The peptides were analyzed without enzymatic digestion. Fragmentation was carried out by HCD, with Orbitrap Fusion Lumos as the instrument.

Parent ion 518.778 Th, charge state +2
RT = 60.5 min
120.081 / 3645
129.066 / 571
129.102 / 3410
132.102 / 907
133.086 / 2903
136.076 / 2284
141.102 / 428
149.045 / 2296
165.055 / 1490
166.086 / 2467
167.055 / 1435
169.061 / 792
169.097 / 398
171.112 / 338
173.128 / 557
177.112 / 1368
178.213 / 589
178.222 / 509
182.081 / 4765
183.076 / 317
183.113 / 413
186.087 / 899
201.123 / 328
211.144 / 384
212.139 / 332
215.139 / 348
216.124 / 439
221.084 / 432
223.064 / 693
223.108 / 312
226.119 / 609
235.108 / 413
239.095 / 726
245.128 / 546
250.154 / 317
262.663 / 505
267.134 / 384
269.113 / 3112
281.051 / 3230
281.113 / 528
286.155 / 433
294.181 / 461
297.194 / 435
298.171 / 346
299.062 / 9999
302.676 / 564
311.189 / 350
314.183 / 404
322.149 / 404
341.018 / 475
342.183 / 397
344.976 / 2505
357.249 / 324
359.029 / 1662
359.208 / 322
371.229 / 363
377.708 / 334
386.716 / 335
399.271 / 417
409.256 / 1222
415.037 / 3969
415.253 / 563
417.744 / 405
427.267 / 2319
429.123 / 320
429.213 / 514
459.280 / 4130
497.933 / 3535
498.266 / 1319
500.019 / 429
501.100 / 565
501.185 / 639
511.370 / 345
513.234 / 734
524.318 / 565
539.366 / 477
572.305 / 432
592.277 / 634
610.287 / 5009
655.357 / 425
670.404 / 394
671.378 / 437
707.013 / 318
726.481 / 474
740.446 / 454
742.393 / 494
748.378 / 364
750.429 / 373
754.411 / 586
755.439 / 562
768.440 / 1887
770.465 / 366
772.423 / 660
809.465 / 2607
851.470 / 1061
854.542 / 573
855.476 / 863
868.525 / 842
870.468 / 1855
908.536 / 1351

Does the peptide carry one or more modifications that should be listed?
Nope.

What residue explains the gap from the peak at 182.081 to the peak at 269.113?
The gap comes to 87.032. The residue that fits is serine (S), residue mass 87.032.

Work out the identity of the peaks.
| m/z | ion |
|---|---|
| 182.081 | y1 |
| 269.113 | y2 |
| 513.234 | y4 |
| 610.287 | y5 |
| 851.470 | y7 |
| 186.087 | b2 |
| 314.183 | b3 |
| 427.267 | b4 |
| 524.318 | b5 |
| 262.663 | b5++ |
| 311.189 | b6++ |
| 768.440 | b7 |
| 855.476 | b8 |
| 592.277 | y5-H2O |
| 169.061 | b2-NH3 |
| 409.256 | b4-H2O |
| 302.676 | b6-NH3++ |
| 750.429 | b7-H2O |
| 399.271 | a4 |
| 740.446 | a7 |
| 342.183 | internal PPF |
| 429.213 | internal PPFS |
| 120.081 | Imm-F |
| 136.076 | Imm-Y |

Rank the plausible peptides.
GQKLPPFSY [very strong]

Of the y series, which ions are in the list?
y1, y2, y4, y5 and y7.

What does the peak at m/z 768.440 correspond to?
m/z 768.440 is labelled b7, which refers to the first 7 residues (GQKLPPF), charge 1+.

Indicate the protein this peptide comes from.
Peroxisomal multifunctional enzyme type 2 (HSD17B4, P51659), residues 329 to 337.